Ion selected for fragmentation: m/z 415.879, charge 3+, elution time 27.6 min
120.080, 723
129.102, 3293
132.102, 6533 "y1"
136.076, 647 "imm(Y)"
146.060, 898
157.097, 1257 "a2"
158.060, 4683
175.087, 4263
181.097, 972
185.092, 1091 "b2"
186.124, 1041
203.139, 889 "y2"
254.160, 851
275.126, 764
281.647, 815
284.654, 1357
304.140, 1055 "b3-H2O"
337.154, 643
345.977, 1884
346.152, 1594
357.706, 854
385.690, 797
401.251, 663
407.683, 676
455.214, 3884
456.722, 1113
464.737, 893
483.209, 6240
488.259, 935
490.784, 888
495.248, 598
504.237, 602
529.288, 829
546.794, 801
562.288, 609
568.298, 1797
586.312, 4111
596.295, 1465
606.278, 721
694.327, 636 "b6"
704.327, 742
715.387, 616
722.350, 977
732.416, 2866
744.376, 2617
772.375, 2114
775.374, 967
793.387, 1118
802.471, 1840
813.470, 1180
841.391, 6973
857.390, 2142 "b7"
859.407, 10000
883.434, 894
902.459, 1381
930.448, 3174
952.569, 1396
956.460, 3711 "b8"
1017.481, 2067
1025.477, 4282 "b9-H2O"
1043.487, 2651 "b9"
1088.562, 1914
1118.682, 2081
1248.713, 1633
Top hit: SPHSERYVSAL (confidence 99%)
Modifications: none
Elemental formula: C54H84N16O18
Calculated mass: 1244.6149 Da
Bonds covered: 6 of 10
Protein match: Pro-neuregulin-2, membrane-bound isoform (NRG2, O14511)
Protein positions: 586-596
Organism: Homo sapiens
Measured neutral mass: 1244.615 Da
Order taken from the database: S1-P2, H3-R6

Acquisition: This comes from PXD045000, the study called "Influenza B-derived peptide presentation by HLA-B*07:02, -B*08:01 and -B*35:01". The sample originates from Homo sapiens. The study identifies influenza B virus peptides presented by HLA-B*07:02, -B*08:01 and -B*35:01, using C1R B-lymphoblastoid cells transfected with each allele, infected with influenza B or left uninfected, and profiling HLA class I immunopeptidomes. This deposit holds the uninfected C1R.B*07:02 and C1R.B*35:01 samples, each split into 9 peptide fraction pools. Conditions of this sample: strain: C1R.B*07:02; material: B-lymphoblastoid cells; genotype: transfected with HLA-B*07:02; treatment: uninfected; extract: HLA class I peptides immunopurified with W6/32 antibody; fraction: pool 4. Protease treatment was omitted before the peptides were measured. Recorded on Q Exactive.